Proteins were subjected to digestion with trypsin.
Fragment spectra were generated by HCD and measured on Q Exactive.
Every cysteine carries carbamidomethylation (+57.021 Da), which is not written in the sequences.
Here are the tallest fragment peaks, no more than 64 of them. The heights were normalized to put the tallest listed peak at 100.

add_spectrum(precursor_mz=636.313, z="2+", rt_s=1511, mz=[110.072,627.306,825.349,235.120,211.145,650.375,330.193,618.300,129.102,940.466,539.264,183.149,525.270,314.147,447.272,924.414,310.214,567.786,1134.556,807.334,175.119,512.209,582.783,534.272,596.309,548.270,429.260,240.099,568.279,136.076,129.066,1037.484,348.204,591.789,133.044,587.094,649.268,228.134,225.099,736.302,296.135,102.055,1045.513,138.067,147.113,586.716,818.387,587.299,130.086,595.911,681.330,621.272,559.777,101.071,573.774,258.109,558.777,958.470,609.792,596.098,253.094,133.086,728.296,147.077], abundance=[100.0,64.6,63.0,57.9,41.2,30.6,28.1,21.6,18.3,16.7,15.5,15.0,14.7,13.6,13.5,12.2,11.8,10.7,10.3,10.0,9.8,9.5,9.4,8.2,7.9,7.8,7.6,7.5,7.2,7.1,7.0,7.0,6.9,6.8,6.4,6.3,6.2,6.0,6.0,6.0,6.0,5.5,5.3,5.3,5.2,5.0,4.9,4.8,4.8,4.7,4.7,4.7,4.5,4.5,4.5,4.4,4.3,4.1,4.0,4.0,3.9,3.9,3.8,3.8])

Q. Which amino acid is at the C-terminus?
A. Alanine, i.e. A.

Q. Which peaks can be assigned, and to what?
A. 314.15: y(3) +HSA, 728.30: y(7), 825.35: y(8) +P, 924.41: y(9) +V, 1037.48: y(10) +L, 1134.56: y(11) +P, 567.79: y(11)^2+, 235.12: b(2) +HP, 348.20: b(3) +L, 447.27: b(4) +V, 958.47: b(9), 548.27: b(10)^2+ +H, 591.79: b(11)^2+ +S, 296.14: y(3)-H2O, 807.33: y(8)-H2O, 558.78: y(11)-H2O^2+, 330.19: b(3)-H2O, 429.26: b(4)-H2O, 940.47: b(9)-H2O, 539.26: b(10)-H2O^2+, 582.78: b(11)-H2O^2+, 627.31: prec-H2O^2+, 183.15: internal PL-CO, 211.15: internal PL, 225.10: internal HS, 253.09: internal DH, 310.21: internal PLV, 512.21: internal PNQGD, 649.27: internal PNQGDH, 101.07: immonium Q, 110.07: immonium H

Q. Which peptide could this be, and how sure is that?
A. HPLVPNQGDHSA
How sure: almost certain

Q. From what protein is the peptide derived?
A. Angiomotin (AMOT, Q4VCS5), residues 336 to 347.

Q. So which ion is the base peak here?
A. m/z 110.072 corresponds to immonium H, i.e. the immonium ion of histidine.

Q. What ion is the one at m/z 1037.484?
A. The m/z 1037.484 peak is y(10), meaning the last 10 residues (LVPNQGDHSA), charge 1+.

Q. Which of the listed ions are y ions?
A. y3, y7, y8, y9, y10 and y11.